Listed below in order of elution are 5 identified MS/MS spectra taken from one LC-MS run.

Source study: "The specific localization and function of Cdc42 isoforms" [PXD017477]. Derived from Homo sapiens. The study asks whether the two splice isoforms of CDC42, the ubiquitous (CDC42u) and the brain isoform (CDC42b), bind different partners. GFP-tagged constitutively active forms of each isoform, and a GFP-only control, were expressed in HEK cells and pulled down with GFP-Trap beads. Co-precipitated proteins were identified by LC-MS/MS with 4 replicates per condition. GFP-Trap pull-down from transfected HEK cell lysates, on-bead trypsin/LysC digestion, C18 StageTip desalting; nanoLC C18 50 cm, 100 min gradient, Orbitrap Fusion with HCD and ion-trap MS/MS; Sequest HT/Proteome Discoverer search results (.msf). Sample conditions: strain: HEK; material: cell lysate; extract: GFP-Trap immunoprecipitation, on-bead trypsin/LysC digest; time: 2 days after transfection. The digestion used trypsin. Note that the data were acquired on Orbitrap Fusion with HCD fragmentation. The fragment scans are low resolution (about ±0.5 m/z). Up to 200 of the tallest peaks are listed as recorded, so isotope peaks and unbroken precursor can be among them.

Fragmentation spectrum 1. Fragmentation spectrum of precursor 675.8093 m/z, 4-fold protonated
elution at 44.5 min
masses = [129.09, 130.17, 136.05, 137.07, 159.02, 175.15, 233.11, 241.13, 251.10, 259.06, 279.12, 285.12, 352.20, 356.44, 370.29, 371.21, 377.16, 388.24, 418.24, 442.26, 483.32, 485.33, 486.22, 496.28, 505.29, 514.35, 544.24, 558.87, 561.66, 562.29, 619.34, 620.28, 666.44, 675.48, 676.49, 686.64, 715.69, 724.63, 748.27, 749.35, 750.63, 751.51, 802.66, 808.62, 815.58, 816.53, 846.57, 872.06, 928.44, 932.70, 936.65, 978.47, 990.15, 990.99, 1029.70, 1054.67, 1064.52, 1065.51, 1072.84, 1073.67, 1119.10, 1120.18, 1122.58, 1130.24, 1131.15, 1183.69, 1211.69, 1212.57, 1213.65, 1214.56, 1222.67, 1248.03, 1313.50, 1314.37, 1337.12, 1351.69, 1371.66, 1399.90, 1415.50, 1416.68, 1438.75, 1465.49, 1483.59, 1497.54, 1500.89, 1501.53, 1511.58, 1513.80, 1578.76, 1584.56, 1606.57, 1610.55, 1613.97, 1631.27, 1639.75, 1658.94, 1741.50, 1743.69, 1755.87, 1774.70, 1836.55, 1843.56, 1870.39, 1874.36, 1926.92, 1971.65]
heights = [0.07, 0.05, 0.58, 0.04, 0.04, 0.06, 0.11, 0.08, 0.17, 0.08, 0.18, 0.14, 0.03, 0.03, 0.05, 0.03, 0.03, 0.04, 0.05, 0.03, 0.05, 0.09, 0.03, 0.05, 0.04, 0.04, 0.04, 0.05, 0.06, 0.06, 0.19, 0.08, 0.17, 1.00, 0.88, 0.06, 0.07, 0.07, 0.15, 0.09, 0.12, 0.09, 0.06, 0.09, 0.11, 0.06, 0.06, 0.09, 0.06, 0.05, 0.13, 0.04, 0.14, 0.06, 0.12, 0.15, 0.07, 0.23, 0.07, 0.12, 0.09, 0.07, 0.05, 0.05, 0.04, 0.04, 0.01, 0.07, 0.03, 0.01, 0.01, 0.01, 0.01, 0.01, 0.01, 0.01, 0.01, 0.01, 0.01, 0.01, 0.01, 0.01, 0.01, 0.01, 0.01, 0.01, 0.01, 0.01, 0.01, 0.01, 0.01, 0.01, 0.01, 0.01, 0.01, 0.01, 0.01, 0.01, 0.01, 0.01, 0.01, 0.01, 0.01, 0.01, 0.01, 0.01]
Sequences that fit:
* YDYNSGEELESYKGHFGPIHCVR (prob. 90%)
Labelled peaks: imm Y = 136.05, y9 = 1065.51, b2 = 279.12, a2 = 251.10, y16^2 = 936.65, y18^2 = 1029.70, y14^2 = 815.58, y15^2 = 872.06, y6 = 724.63, y19^3 = 715.69, y19^2 = 1072.84, y10^2 = 561.66, y8 = 928.44, y1 = 175.15, y22^3 = 846.57, y4-18 = 496.28, y10 = 1122.58, y20^2 = 1130.24, y14^3 = 544.24, y4 = 514.35, y3 = 377.16, b3 = 442.26, y21^2 = 1211.69

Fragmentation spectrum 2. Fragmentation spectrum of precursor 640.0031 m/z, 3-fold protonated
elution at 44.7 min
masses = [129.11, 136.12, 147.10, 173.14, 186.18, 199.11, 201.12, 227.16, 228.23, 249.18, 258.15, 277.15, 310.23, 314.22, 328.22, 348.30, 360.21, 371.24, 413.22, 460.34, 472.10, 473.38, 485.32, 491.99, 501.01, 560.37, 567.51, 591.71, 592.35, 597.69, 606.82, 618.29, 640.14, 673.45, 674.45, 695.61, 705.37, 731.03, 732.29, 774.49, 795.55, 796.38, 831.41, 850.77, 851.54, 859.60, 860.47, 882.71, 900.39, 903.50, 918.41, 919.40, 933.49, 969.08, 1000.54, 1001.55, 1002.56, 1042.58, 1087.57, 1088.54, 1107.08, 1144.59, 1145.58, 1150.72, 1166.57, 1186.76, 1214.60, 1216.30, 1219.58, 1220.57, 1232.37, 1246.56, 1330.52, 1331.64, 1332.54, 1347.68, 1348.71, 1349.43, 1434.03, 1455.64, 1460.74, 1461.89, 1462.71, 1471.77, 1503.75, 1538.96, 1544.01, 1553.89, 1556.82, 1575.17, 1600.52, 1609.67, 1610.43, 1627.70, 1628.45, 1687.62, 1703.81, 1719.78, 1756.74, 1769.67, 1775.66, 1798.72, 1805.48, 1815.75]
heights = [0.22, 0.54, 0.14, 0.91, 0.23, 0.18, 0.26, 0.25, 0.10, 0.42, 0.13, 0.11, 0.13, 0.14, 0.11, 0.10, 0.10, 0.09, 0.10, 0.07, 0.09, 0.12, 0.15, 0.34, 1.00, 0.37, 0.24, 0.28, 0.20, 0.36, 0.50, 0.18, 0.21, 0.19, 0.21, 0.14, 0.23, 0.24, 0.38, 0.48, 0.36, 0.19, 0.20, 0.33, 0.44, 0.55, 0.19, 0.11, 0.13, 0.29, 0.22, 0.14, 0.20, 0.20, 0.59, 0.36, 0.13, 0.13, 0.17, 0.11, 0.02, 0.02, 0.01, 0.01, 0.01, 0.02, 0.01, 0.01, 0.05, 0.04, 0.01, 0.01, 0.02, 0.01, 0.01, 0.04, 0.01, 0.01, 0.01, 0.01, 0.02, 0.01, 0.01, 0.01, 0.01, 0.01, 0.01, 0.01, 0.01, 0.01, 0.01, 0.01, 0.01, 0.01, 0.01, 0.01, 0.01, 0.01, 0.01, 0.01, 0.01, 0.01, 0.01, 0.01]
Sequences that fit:
* NVKEGCTVSPETISLNVK (prob. 90%)
Labelled peaks: y9^2 = 501.01, y9 = 1000.54, y7 = 774.49, b7 = 732.29, y5 = 560.37, y9 iso1 = 1001.55, y9-18^2 = 491.99, y8 = 903.50, a2 = 186.18, b9 = 918.41, y1-18 = 129.11, b8 = 831.41, y6 = 673.45, y10 = 1087.57, y1 = 147.10, a3 = 314.22, b9 iso1 = 919.40, b9-18 = 900.39, y4 = 473.38, y10 iso1 = 1088.54, y3 = 360.21, b11 = 1144.59, b11 iso1 = 1145.58

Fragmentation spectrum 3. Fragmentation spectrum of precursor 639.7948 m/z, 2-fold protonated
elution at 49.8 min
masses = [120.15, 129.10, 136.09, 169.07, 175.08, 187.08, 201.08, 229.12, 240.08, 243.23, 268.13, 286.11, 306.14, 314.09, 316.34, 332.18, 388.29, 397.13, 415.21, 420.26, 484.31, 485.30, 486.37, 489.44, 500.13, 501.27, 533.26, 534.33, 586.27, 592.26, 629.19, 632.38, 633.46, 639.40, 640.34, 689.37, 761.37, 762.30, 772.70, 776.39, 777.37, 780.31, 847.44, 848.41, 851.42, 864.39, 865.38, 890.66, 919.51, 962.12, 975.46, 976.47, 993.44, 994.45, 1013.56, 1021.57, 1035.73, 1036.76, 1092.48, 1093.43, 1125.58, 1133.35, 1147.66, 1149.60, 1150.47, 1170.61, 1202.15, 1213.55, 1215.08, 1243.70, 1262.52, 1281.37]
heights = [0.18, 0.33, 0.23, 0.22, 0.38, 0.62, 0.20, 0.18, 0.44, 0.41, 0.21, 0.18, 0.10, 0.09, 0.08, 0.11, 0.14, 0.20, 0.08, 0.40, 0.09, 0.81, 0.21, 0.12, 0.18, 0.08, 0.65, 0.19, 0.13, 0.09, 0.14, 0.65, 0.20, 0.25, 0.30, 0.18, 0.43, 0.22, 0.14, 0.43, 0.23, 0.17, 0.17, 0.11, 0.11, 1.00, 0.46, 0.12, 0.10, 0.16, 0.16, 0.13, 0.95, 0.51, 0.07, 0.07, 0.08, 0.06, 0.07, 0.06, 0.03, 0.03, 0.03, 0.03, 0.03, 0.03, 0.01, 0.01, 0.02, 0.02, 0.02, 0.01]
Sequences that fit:
* EGVECEVINMR (prob. 90%)
Labelled peaks: y7 = 864.39, y8 = 993.44, y5 = 632.38, y4 = 533.26, b2 = 187.08, y8 iso1 = 994.45, y7 iso1 = 865.38, y6 = 761.37, y3 = 420.26, y1 = 175.08, b2-18 = 169.07, y6 iso1 = 762.30, b3-18 = 268.13, b4-18 = 397.13, y5 iso1 = 633.46, y4 iso1 = 534.33, b5-18 = 500.13, b3 = 286.11, y7-17 = 847.44, y8-18 = 975.46, b6-18 = 629.19, y7-17 iso1 = 848.41, y2 = 306.14, b4 = 415.21, y9 = 1092.48, y10 = 1149.60, y10 iso1 = 1150.47

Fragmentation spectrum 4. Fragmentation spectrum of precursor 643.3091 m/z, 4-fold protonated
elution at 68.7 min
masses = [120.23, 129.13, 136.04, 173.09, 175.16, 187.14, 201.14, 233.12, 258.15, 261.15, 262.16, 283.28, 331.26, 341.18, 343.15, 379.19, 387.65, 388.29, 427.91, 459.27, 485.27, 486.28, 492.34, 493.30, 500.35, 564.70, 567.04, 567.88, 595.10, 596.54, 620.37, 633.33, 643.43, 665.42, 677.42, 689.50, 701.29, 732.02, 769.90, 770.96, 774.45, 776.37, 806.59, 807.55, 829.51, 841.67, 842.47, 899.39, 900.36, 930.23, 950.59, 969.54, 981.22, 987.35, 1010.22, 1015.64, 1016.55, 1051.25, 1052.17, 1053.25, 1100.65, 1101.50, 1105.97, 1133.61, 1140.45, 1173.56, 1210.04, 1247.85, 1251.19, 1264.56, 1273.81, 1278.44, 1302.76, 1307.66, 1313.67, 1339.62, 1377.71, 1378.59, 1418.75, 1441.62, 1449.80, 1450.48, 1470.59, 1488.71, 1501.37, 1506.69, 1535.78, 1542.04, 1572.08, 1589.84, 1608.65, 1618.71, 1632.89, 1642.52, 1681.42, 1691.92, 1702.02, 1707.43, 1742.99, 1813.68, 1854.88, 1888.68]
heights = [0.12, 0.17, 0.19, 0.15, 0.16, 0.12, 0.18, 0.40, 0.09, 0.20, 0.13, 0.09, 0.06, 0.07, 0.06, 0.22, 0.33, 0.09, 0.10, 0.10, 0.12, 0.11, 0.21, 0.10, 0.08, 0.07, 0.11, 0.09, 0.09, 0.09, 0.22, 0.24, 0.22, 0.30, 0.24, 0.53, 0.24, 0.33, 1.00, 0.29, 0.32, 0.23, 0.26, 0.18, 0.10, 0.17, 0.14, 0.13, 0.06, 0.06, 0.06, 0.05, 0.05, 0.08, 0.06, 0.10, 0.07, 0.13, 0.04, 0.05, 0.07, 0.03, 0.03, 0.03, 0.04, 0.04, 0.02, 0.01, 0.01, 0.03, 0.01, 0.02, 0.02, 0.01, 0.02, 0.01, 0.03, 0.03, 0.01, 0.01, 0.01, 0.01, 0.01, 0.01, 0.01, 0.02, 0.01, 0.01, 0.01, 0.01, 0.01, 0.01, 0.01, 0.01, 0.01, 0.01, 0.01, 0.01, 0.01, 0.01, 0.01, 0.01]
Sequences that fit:
* LGPGWSHSCHAMLYAANPGQLFGR (prob. 90%)
Labelled peaks: b13^2 = 689.50, y7^2 = 387.65, y7 = 774.45, b15^2 = 806.59, y6 = 677.42, y5 = 620.37, y3 = 379.19, y4 = 492.34, imm Y = 136.04, y1 = 175.16, b17^2 = 899.39, imm F = 120.23, y18^2 = 987.35, b13 iso1 = 1378.59, b13 = 1377.71, b11 = 1133.61, b12 = 1264.56

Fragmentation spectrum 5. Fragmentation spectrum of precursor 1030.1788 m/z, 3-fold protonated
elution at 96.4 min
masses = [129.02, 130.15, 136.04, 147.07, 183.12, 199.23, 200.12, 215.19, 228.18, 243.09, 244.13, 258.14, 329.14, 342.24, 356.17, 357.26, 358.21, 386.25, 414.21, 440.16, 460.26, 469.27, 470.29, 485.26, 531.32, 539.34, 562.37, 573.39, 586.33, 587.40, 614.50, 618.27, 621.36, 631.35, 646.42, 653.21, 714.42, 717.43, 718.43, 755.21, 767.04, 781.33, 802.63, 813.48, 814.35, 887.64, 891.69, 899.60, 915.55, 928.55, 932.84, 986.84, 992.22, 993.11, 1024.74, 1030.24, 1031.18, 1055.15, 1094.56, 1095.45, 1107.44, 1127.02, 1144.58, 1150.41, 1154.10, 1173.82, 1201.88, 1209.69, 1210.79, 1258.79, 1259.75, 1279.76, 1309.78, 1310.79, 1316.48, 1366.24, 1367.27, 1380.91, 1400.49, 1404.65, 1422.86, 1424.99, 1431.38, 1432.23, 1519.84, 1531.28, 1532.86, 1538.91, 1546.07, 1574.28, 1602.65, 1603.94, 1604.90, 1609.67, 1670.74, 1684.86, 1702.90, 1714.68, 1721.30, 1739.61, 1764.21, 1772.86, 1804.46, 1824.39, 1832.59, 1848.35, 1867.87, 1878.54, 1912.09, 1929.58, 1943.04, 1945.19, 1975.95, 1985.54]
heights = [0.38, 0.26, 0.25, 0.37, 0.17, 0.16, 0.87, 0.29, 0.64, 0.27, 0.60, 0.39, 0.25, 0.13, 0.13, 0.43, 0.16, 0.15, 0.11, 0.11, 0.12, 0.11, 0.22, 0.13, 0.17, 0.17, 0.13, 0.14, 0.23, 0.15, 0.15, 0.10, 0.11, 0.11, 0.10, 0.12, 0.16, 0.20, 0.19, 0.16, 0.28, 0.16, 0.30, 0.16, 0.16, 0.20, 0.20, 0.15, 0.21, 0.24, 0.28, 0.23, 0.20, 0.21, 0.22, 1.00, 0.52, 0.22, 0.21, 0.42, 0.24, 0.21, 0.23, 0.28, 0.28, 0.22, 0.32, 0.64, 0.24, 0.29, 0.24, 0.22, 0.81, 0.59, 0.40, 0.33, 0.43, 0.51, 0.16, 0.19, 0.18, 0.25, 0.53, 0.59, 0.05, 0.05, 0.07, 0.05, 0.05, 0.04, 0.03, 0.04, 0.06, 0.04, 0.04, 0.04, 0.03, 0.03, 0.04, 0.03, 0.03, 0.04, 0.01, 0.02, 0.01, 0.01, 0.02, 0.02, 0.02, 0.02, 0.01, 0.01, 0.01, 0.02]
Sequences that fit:
* NLTEDNSQNQDLIAKMEEQGLADASLLK (prob. 99%)
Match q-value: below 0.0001
Order not fixed by the main ion series: S7-Q8, N9-D11, M16-Q19, G20-L21, S25-L27
Labelled peaks: a2 = 200.12, b2 = 228.18, y26^2 = 1431.38, y25^2 = 1380.91, y24^2 = 1316.48, y1-18 = 129.02, y1 = 147.07, y22^2 = 1201.88, y15^2 = 802.63, y23^2 = 1258.79, y14^2 = 767.04, b3 = 329.14, y11 or b10 = 1144.58, b23^2 = 1279.76, y17^2 = 915.55, y20^2 = 1094.56, y7 = 717.43, y9 = 887.64, y27^3 = 992.22, y13 = 1404.65, y5 = 531.32, y8-17 = 813.48, b16-18^2 = 899.60, y3-17 = 356.17, y4 = 460.26, b4-18 = 440.16, y6 = 646.42, y14 = 1532.86, b15 = 1684.86, y15 = 1603.94